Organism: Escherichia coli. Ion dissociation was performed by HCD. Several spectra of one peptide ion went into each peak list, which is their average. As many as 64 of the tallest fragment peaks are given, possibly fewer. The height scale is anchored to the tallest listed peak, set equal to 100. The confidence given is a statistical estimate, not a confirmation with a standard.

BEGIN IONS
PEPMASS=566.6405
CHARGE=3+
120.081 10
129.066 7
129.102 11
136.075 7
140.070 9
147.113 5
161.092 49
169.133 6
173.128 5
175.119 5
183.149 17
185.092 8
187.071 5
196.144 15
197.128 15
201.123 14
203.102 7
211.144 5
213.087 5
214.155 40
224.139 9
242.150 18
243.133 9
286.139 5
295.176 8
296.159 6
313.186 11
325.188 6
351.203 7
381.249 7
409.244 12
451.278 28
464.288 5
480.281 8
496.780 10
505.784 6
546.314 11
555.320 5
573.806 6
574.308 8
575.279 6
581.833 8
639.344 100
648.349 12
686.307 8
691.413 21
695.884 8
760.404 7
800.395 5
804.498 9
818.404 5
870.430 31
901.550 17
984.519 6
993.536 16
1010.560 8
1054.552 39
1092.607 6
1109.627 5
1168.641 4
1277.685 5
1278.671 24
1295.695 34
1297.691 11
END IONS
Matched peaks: 161.092 = y2 | 242.150 = b2 | 313.186 = b3 | 1010.560 = b9 | 505.784 = b9^2+ | 1109.627 = b10 | 555.320 = b10^2+ | 1295.695 = b12 | 648.349 = b12^2+ | 224.139 = b2-H2O | 295.176 = b3-H2O | 296.159 = b3-NH3 | 409.244 = b4-NH3 | 480.281 = b5-NH3 | 993.536 = b9-NH3 | 496.780 = b9-H2O^2+ | 1092.607 = b10-NH3 | 546.314 = b10-H2O^2+ | 581.833 = b11-H2O^2+ | 1277.685 = b12-H2O | 1278.671 = b12-NH3 | 639.344 = b12-H2O^2+ | 695.884 = b13-H2O^2+ | 760.404 = b14-H2O^2+ | 214.155 = a2 | 187.071 = internal AD | 243.133 = internal LE | 286.139 = internal VAD
Rank 1: QIALALRDEVADLEAA
P(correct): 90%
Next best: none close
Modifications: none | Theoretical neutral mass: 1696.8996 Da | Cleavages seen: 6 of 15 | Order not shown by the fragments: Q1-I2, L4-E9, A11-D12, L13-E14